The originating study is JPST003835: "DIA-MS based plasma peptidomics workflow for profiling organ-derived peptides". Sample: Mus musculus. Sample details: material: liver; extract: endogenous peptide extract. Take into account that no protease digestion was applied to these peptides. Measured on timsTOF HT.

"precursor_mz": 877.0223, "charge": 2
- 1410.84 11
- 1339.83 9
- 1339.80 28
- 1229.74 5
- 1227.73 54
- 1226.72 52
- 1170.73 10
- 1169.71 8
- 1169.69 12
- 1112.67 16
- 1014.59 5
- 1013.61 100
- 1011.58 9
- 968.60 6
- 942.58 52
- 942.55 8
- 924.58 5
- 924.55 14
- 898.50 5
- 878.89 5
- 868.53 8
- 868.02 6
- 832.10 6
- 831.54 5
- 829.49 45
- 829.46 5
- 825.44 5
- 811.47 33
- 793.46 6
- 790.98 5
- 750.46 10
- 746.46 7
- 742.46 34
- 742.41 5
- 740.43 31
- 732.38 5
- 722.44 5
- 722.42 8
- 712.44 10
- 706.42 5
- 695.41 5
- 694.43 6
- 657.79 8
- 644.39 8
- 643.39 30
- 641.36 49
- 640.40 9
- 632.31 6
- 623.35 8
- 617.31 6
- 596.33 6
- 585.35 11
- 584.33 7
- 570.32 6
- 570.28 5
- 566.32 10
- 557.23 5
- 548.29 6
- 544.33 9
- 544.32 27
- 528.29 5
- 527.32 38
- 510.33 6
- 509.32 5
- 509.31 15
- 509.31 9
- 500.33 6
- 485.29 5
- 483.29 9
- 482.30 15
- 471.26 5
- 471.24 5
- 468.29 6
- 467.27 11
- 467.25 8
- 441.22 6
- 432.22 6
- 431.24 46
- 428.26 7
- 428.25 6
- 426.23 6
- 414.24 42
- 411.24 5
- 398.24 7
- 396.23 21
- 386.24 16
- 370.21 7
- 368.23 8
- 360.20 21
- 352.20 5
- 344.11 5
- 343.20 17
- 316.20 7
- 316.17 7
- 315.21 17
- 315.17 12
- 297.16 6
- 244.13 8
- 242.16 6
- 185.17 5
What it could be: {"ATAVALGGVALSVVIAARN": "confident"}
Molecular formula: C77H137N23O23 | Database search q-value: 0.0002 | Source protein: Peptidyl-prolyl cis-trans isomerase FKBP8 (Fkbp8, O35465) | Protein positions: 384-402 | Taxon: Mus musculus | Observed mass: 1752.030 Da | Order not shown by the fragments: A1-T2, A17-N19
Fragment ions: 360.20 is y3, 431.24 is y4, 544.32 is y5, 643.39 is y6, 742.46 is y7, 829.49 is y8, 942.58 is y9, 1013.61 is y10, 1112.67 is y11, 1169.69 is y12, 585.35 is y12^2+, 1226.72 is y13, 1339.80 is y14, 1410.84 is y15, 790.98 is y17^2+, 244.13 is b3, 343.20 is b4, 414.24 is b5, 527.32 is b6, 641.36 is b8, 740.43 is b9, 811.47 is b10, 924.55 is b11, 1011.58 is b12, 746.46 is y16-H2O^2+, 396.23 is b5-H2O, 509.31 is b6-H2O, 566.32 is b7-H2O, 623.35 is b8-H2O, 722.42 is b9-H2O, 793.46 is b10-H2O, 712.44 is a9, 868.02 is p-H2O^2+, 1227.73 is y13 M+1